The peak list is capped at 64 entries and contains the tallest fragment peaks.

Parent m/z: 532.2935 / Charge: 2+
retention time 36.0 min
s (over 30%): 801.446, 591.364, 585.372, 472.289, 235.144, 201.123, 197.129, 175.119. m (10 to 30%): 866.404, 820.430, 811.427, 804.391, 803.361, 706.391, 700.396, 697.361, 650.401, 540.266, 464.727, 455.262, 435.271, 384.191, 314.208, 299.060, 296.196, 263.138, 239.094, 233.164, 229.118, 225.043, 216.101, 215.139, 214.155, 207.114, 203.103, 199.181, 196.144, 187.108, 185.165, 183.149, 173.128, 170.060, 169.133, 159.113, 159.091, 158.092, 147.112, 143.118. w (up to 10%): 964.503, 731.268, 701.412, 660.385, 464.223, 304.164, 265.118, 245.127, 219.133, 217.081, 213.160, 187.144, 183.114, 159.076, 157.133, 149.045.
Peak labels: 175.119 = y1; 472.289 = y4; 585.372 = y5; 700.396 = y6; 801.446 = y7; 964.503 = y8; 263.138 = b2; 158.092 = y1-NH3; 455.262 = y4-NH3; 245.127 = b2-H2O; 235.144 = a2
Candidate peptides:
1. VYTDIPLSR (99%)
Elemental formula: C48H78N12O15
Mass error: +1.4 ppm
Intensity explained: 35%
From protein: Xaa-Pro aminopeptidase (MMYC01_210124, A0A175VSM2)
Position in protein: 141-149
Measured neutral mass: 1062.572 Da

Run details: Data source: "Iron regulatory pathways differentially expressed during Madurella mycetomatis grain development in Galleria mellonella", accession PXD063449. The biological material was derived from Madurella mycetomatis. Sample conditions: strain: MM55; material: mycelia; treatment: iron limitation; time: 7 days; medium: iron-deplete yeast nitrogen base with glucose and glutamine, pH 6.5; extract: SDS lysate, FASP tryptic digest. The protease here was trypsin. The instrument in this experiment was Q Exactive; ions were fragmented by HCD.